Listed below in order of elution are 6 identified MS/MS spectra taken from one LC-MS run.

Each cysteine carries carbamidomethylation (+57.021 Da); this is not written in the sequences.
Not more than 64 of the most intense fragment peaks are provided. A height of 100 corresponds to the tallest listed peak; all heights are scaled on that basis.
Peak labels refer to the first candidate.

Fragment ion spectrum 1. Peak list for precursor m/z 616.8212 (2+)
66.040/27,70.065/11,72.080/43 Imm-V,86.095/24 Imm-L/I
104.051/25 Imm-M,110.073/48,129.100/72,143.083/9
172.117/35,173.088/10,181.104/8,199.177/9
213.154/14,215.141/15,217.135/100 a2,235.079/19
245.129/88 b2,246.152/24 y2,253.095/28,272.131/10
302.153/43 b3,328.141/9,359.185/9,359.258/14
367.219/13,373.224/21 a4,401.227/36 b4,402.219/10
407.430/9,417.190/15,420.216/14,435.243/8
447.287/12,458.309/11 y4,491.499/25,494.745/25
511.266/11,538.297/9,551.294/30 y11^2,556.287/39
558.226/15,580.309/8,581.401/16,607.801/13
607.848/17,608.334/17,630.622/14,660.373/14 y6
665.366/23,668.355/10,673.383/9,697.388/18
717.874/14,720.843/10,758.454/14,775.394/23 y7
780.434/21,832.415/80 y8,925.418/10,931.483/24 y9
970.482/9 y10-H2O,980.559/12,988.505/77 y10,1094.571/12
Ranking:
1. MLGVGDSDLVAR, 0.99
Formula: C51H89N15O18S; Error: +3.9 ppm; Explained intensity: 46%; Bond coverage: 8 of 11; Observed mass: 1231.628 Da; Residues the ladder does not order: S7-D8, L9-V10, A11-R12

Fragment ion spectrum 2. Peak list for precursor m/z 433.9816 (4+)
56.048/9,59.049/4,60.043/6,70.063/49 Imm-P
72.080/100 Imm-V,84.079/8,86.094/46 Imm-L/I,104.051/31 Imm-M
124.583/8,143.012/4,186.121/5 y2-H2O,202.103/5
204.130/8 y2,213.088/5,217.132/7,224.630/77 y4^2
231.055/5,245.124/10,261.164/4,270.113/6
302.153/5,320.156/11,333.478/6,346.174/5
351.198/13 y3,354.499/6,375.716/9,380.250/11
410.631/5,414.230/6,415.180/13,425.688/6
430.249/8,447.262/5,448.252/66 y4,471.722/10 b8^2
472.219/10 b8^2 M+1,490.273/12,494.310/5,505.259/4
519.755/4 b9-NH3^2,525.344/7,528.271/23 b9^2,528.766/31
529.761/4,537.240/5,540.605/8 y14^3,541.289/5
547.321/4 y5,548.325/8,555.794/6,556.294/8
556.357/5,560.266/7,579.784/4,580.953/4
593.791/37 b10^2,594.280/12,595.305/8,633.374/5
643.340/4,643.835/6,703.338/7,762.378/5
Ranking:
1. LPDNLHHDIMVPFGK, 0.90
Formula: C79H121N21O21S; Error: +11.9 ppm; Explained intensity: 59%; Bond coverage: 7 of 14; Observed mass: 1731.897 Da; Residues the ladder does not order: P2-D8, G14-K15

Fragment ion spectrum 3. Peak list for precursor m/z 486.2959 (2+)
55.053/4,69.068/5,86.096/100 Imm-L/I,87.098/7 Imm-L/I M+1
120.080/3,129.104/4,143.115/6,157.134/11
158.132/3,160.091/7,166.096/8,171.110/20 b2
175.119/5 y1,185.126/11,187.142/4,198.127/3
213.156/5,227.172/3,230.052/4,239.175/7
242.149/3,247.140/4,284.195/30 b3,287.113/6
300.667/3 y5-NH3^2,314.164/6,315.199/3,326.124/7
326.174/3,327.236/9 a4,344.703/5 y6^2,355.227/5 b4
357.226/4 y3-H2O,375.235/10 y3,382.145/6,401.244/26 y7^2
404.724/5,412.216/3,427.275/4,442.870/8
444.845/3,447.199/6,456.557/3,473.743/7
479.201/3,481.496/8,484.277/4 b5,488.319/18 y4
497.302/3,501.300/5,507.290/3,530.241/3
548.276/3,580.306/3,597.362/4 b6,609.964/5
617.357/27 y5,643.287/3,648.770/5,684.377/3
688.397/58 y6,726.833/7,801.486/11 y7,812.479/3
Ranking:
1. GLIAEIISR, 0.99
Formula: C43H78N12O13; Error: -4.0 ppm; Explained intensity: 60%; Bond coverage: 6 of 8; Observed mass: 970.577 Da; Residues the ladder does not order: G1-L2, I7-S8

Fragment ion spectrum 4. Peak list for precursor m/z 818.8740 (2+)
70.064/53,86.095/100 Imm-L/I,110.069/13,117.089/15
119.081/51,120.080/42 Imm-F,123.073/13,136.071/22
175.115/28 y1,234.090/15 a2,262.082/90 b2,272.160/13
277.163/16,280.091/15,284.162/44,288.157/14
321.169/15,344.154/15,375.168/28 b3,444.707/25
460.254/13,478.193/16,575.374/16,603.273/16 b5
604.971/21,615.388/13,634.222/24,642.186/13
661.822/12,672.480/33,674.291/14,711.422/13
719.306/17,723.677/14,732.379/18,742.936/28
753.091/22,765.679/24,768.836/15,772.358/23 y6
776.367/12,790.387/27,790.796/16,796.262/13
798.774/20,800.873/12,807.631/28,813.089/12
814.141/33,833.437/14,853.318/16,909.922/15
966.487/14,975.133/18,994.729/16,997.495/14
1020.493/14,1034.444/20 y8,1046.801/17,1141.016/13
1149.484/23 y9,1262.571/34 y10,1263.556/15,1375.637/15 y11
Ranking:
1. TCILDDFGFYETR, 0.90
Formula: C73H105N17O24S; Error: +5.8 ppm; Explained intensity: 30%; Bond coverage: 6 of 12; Observed mass: 1635.733 Da; Residues the ladder does not order: T1-C2, D6-F7, G8-T12

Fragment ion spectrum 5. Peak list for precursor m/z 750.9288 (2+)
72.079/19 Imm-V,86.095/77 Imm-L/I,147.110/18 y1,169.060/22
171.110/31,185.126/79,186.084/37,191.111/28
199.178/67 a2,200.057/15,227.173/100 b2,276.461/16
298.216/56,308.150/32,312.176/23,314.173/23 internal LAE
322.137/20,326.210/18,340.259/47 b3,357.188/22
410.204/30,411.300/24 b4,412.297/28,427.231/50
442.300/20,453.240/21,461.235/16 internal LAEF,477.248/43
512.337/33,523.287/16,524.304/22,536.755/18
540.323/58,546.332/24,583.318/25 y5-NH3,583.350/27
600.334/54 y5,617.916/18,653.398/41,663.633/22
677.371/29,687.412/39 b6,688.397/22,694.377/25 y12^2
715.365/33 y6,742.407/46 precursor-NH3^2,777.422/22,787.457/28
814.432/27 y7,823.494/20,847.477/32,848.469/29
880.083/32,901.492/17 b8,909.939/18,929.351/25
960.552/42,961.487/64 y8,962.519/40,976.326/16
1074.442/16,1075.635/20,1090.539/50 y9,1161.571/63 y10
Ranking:
1. LLLAEFVDPQEVK, 0.90
Formula: C70H113N15O21; Error: +13.0 ppm; Explained intensity: 40%; Bond coverage: 9 of 12; Observed mass: 1499.843 Da; Residues the ladder does not order: P9-V12

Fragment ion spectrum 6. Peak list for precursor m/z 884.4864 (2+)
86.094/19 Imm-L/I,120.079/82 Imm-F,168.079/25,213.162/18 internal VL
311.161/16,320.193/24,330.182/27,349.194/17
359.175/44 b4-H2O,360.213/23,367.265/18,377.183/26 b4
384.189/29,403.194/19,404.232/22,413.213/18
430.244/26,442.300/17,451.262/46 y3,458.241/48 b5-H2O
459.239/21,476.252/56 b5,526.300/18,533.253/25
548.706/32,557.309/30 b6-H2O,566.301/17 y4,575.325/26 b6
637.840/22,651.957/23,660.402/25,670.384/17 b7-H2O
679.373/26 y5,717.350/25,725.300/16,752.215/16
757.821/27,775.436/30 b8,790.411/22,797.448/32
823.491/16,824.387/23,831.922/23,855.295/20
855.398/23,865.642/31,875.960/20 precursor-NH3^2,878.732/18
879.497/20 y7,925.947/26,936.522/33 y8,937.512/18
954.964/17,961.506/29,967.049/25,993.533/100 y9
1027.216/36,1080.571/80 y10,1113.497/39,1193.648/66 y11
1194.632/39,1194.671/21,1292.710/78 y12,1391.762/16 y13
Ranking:
1. GAFTVVLSGGSLIDYLR, 0.99
Formula: C81H130N20O24; Error: +0.9 ppm; Explained intensity: 48%; Bond coverage: 10 of 16; Observed mass: 1766.958 Da; Residues the ladder does not order: G1-T4, S11-L12, Y15-R17

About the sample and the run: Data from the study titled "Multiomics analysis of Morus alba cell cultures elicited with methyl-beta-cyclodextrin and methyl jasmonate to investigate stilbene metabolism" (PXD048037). The sample is from Morus alba. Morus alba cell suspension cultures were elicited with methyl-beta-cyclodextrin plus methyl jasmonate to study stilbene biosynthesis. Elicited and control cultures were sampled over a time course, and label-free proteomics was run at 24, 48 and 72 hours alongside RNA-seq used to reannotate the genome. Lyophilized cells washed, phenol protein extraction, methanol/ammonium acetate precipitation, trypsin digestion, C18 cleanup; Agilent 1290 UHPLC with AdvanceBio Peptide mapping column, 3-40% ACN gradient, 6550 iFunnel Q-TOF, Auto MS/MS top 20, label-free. Sample details: material: suspension culture cells; extract: total protein, phenol extraction, tryptic digest. Proteolytic enzyme: trypsin. Tandem mass spectra were obtained on 6550 iFunnel Q-TOF LC/MS by means of CID fragmentation.